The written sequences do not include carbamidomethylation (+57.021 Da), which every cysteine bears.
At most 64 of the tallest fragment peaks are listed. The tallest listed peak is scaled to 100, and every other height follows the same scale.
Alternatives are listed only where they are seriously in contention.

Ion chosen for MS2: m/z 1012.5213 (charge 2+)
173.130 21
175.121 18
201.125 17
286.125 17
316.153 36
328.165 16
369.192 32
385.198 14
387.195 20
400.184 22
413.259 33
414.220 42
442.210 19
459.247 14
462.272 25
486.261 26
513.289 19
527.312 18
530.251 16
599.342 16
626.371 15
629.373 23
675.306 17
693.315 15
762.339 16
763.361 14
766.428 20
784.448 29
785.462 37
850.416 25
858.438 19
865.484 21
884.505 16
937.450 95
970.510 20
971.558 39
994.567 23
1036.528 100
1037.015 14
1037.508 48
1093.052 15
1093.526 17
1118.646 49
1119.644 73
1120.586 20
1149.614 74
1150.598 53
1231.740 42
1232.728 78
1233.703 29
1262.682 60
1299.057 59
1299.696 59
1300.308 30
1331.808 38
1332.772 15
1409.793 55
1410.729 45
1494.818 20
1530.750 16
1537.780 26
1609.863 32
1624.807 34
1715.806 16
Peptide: SPNTSQFLLVSSWDTSVR
Probability: 90%
Monoisotopic mass: 2023.0011 Da
Precursor error: +13.3 ppm
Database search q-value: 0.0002
Protein match: Mitotic checkpoint protein BUB3 (BUB3, O43684)
Protein positions: 23-40
Termini: one end was not made by the enzyme
Peak assignments: 175.121: y1; 400.184: b4; 462.272: y4; 762.339: b7; 763.361: y6; 850.416: y7; 937.450: y8; 970.510: b9-H2O; 1262.682: y11; 1537.780: y13; 1624.807: y14

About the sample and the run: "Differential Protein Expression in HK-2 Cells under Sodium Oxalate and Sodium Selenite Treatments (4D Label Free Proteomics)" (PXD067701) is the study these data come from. This sample is of Homo sapiens origin. Proteolysis: trypsin. Instrument used: Q Exactive. Fragmentation used: HCD.